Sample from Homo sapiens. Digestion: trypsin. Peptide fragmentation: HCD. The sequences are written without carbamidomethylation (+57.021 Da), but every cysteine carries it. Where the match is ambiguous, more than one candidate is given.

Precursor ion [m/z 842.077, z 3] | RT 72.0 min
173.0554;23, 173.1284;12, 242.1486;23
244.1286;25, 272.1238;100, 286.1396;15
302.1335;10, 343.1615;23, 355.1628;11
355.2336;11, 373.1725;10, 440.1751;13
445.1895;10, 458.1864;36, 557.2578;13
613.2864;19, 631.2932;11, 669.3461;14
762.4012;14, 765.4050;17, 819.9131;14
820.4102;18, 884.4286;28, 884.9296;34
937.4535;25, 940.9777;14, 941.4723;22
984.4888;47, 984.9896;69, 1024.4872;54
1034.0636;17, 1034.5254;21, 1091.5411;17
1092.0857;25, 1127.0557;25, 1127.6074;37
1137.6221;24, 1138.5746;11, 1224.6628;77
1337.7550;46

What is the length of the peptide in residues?
It has 24 residues.

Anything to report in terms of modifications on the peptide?
Yes. Modification(s): a heavy SILAC label on R24.

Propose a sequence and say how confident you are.
  DGVADVSIEDSVISLSGDHCIIGR[Label:13C(6)15N(4)]	99%

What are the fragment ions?
y2: 242.1486
y3: 355.2336
y6: 765.4050
y8: 937.4535
y9: 1024.4872
y12^2: 669.3461
y14^2: 762.4012
y15^2: 819.9131
y16^2: 884.4286
y17^2: 940.9777
y18^2: 984.4888
y20^2: 1091.5411
y21^2: 1127.0557
b2: 173.0554
b3: 272.1238
b4: 343.1615
b5: 458.1864
b6: 557.2578
b5-H2O: 440.1751
a3: 244.1286
int VAD: 286.1396
int DVS: 302.1335
int ADVS: 373.1725
int SIED: 445.1895
y15^2 iso1: 820.4102
y16^2 iso1: 884.9296
y17^2 iso1: 941.4723
y18^2 iso1: 984.9896

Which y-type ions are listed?
y2, y3, y6, y8, y9, y12, y14, y15, y16, y17, y18, y20 and y21.